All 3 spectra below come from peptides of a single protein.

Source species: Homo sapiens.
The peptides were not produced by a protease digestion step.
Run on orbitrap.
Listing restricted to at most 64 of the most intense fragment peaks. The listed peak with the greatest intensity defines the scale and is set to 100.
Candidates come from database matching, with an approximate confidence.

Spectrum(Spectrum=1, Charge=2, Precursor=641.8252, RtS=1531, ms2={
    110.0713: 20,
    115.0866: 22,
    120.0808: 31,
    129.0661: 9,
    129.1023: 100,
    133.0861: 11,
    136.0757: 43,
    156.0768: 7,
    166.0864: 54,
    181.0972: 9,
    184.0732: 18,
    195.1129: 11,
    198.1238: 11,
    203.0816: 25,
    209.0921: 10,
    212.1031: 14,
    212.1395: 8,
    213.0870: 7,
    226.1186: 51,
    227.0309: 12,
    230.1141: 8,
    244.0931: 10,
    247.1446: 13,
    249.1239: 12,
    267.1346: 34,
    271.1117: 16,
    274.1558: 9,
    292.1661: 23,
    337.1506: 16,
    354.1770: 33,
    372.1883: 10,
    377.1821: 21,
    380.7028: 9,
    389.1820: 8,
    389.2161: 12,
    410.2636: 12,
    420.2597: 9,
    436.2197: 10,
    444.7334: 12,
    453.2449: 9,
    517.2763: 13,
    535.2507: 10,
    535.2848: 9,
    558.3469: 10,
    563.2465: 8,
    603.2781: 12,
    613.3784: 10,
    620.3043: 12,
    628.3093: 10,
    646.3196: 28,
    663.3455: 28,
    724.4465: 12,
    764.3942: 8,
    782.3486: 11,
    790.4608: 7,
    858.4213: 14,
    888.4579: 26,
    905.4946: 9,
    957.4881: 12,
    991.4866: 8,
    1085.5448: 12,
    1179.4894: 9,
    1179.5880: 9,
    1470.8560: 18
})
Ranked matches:
1. KYKDQPQQTF 99%
Fragment assignments: {"120.0808": "Imm-F", "136.0757": "Imm-Y", "166.0864": "y1", "249.1239": "y2-H2O", "267.1346": "y2", "274.1558": "b2-H2O", "292.1661": "b2", "354.1770": "internal-QPQ", "372.1883": "b6-NH3++", "377.1821": "y3-H2O", "380.7028": "b6++", "420.2597": "b3", "436.2197": "b7-NH3++", "444.7334": "b7++", "517.2763": "b4-H2O", "535.2507": "internal-YKDQ", "535.2848": "b4", "603.2781": "y5-NH3", "620.3043": "y5", "646.3196": "b5-NH3", "663.3455": "b5", "888.4579": "b7", "991.4866": "y8"}

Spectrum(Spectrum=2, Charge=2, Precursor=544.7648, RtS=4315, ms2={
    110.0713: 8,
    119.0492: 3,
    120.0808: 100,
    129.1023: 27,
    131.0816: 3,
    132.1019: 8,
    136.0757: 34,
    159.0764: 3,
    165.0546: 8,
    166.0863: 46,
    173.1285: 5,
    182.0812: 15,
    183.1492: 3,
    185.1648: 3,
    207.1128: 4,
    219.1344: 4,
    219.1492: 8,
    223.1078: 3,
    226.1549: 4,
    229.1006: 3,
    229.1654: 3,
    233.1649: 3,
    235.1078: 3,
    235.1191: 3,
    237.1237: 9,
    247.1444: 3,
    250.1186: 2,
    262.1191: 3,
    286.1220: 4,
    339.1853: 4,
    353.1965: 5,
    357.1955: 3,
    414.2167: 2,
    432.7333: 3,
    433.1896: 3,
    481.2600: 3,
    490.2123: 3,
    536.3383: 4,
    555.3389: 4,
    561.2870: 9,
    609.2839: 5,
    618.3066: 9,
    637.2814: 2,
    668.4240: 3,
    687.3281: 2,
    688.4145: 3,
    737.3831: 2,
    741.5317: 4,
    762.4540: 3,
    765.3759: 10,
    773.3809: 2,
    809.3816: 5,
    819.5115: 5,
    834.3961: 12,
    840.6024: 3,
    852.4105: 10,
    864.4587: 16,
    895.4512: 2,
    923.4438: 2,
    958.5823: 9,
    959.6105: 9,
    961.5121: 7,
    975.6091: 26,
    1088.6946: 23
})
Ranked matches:
1. KPMGFGFSAF 99%
Fragment assignments: {"120.0808": "Imm-F", "131.0816": "internal-SA-CO", "159.0764": "internal-SA", "166.0863": "y1", "207.1128": "internal-FS-CO", "226.1549": "b2", "229.1006": "internal-PM", "235.1078": "internal-FS", "237.1237": "y2", "262.1191": "internal-GFG", "286.1220": "internal-PMG", "339.1853": "b3-H2O", "357.1955": "b3", "414.2167": "b4", "433.1896": "internal-PMGF", "490.2123": "internal-PMGFG", "561.2870": "b5", "618.3066": "b6", "637.2814": "internal-PMGFGF", "737.3831": "a7", "765.3759": "b7", "834.3961": "b8-H2O", "852.4105": "b8", "895.4512": "a9", "923.4438": "b9"}

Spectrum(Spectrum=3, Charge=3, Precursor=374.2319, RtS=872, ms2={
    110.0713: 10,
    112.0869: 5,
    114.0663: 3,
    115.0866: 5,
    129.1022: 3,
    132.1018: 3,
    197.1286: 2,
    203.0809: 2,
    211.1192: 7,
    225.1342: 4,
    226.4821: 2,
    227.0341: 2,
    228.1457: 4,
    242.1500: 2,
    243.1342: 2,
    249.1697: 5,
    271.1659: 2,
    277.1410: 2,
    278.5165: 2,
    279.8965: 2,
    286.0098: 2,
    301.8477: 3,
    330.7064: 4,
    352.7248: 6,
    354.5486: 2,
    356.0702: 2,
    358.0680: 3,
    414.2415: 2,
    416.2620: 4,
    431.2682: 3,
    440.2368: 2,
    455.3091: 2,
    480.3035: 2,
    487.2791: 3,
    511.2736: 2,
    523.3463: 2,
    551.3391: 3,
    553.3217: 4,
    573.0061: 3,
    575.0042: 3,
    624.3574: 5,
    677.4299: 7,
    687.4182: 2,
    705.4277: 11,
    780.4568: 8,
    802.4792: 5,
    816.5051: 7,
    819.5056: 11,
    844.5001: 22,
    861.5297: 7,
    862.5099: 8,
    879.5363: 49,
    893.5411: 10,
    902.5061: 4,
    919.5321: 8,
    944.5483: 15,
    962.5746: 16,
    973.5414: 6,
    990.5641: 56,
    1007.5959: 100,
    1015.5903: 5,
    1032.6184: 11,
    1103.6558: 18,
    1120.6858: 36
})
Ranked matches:
1. ARIRAHRQL 99%
Fragment assignments: {"110.0713": "Imm-H", "112.0869": "Imm-R-NH3", "132.1018": "y1", "211.1192": "b2-NH3", "228.1457": "b2", "242.1500": "y2-H2O", "243.1342": "y2-NH3", "249.1697": "b4++", "416.2620": "y3", "431.2682": "b7++", "480.3035": "b4-NH3", "551.3391": "b5-NH3", "553.3217": "y4", "624.3574": "y5", "677.4299": "a6", "687.4182": "b6-H2O", "705.4277": "b6", "780.4568": "y6", "844.5001": "b7-NH3", "861.5297": "b7", "893.5411": "y7", "1032.6184": "y8-NH3", "1120.6858": "prec"}

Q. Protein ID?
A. Stabilin-1 (STAB1, Q9NY15).